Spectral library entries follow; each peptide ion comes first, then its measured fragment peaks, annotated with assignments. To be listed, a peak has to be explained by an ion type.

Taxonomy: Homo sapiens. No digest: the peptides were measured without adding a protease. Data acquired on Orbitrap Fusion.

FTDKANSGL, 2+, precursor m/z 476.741
84.081:0.09(immonium K-NH3)  86.096:0.13(immonium L/I)  120.081:0.38(immonium F)  132.102:0.06(y1)  189.123:0.04(y2)  221.129:0.07(a2)  249.123:0.06(b2)  276.156:0.02(y3)  315.165:0.01(internal DKA)  345.177:0.01(internal TDK)
416.215:0.01(internal TDKA)  468.231:0.01(prec-NH3^2)  589.333:0.02(y6)  677.323:0.03(b6)  687.328:0.02(y7-NH3)  704.358:0.20(y7)  764.355:0.04(b7)  805.404:0.12(y8)  821.377:0.11(b8)  952.472:1.00(prec)
Match confidence: secure

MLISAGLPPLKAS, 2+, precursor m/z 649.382
217.137:0.10(a2)  245.132:0.08(b2)  305.185:0.02(y3)  308.197:0.03(internal LPP)  329.185:0.02(internal ISAG)  358.216:0.04(b3)  436.294:0.07(internal PPLK)  612.375:0.31(y6)  686.393:0.05(b7)  782.480:0.04(y8)
940.552:0.15(y10)  1053.641:0.07(y11)  1192.719:0.08(b12)  1297.760:1.00(prec)
Match confidence: secure

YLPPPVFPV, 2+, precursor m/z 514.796
86.096:0.39(immonium L/I)  118.086:0.03(y1)  120.081:0.11(immonium F)  136.076:0.18(immonium Y)  167.118:0.03(internal PP-CO)  195.113:0.06(internal PP)  197.128:0.06(y2-H2O)  215.139:0.86(y2)  245.129:0.02(internal FP)  249.160:0.24(a2)
277.155:0.14(b2)  294.182:0.06(internal PPV)  344.197:0.03(y3-H2O)  362.208:0.10(y3)  391.234:0.23(internal PPPV)  441.250:0.11(internal PPVF)  471.262:0.03(b4)  538.303:0.58(internal PPPVF)  635.356:0.09(internal PPPVFP)  655.383:0.21(y6)
667.381:0.06(b6)  752.435:1.00(y7)  786.455:0.06(a7)  814.450:0.70(b7)
Match confidence: secure

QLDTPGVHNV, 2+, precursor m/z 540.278
84.044:0.03(immonium Q-NH3)  86.096:0.03(immonium L/I)  88.039:0.01(immonium D)  101.071:0.02(a1)  110.071:0.10(immonium H)  214.155:0.06(a2)  215.103:0.01(y2-NH3)  224.140:0.02(b2-H2O)  225.124:0.04(b2-NH3)  232.130:0.02(y2)
242.150:0.02(b2)  339.167:0.02(b3-H2O)  340.151:0.03(b3-NH3)  369.189:0.07(y3)  391.210:0.03(internal PGVH)  440.215:0.02(b4-H2O)  441.199:0.08(b4-NH3)  458.225:0.01(b4)  505.253:0.02(internal PGVHN)  525.279:0.03(y5)
594.289:0.02(b6-H2O)  605.308:0.02(y6-NH3)  622.332:0.33(y6)  693.357:0.06(b7-H2O)  723.379:0.04(y7)  820.394:0.01(y8-H2O)  830.415:0.04(b8-H2O)  838.406:0.09(y8)  951.491:0.01(y9)  962.469:0.03(b9)
1079.548:1.00(prec)
Match confidence: secure

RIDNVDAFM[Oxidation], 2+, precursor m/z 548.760
86.096:0.15(immonium L/I)  120.081:0.53(immonium F)  166.053:0.66(y1)  249.124:0.07(y2-CH4SO)  313.122:0.23(y2)  385.220:0.12(b3)  482.235:0.04(b4-NH3)  499.184:0.04(y4)  570.337:0.06(a5)  598.331:0.15(b5)
696.332:0.04(b6-NH3)  713.358:0.71(b6)  784.394:0.69(b7)  903.467:0.29(a8)  913.444:0.05(b8-H2O)  931.462:1.00(b8)
Match confidence: secure

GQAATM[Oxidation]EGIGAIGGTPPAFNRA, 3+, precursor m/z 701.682
169.060:0.02(b2-NH3)  186.087:0.04(b2)  257.124:0.03(b3)  328.162:0.01(b4)  507.267:0.03(y4)  578.304:0.03(y5)  614.826:0.02(y13^2)  658.331:0.01(y6-NH3)  675.357:0.24(y6)  695.677:0.05(prec-H2O^3)
755.385:0.04(y7-NH3)  762.306:0.01(b8)  772.410:1.00(y7)  873.454:0.03(y8)  875.389:0.05(b9)  912.459:0.02(y9-H2O)  914.407:0.01(b10-H2O)  930.480:0.09(y9)  932.417:0.02(b10)  969.489:0.09(y10-H2O)
985.442:0.04(b11-H2O)  987.499:0.29(y10)  1003.451:0.15(b11)  1100.591:0.01(y11)  1116.533:0.10(b12)  1210.630:0.03(y13-H2O)  1230.584:0.02(b14)  1313.612:0.09(b15-H2O)  1331.624:0.36(b15)  1899.948:0.03(y20-H2O)
Match confidence: secure